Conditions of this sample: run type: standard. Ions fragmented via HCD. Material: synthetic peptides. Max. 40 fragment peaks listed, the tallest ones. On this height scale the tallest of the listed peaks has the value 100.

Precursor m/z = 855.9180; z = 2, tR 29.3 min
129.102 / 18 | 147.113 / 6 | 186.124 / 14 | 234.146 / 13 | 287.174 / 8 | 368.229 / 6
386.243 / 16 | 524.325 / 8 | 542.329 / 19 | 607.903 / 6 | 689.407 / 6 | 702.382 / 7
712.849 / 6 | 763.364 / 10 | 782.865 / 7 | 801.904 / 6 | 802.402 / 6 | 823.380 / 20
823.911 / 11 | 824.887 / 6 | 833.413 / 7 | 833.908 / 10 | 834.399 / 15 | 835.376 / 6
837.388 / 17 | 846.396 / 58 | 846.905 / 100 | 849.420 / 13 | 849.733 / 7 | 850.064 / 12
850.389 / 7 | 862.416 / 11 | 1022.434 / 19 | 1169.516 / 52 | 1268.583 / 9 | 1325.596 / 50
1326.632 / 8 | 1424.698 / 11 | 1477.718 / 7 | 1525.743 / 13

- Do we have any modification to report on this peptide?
  Yes, namely carbamidomethylation on C8 and carbamidomethylation on C9.

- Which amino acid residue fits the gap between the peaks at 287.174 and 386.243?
  The difference is 99.069, which corresponds to valine (V), residue mass 99.068.

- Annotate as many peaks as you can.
  y1 (147.113), y2 (234.146), y7 (702.382), y8 (862.416), y9 (1022.434), y10 (1169.516), y11 (1268.583), y12 (1325.596), y13 (1424.698), y13^2 (712.849), y14 (1525.743), y14^2 (763.364), b2 (186.124), b3 (287.174), b4 (386.243), b6 (542.329), b7 (689.407), b8 (849.420), b14 (1477.718), b15^2 (782.865), y1-H2O (129.102), b4-H2O (368.229), b6-H2O (524.325), parent-H2O^2 (846.905)

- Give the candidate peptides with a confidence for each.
  GKTVGVFC(cam)C(cam)GPNSLSK
ID confidence: secure
Other possibilities: none found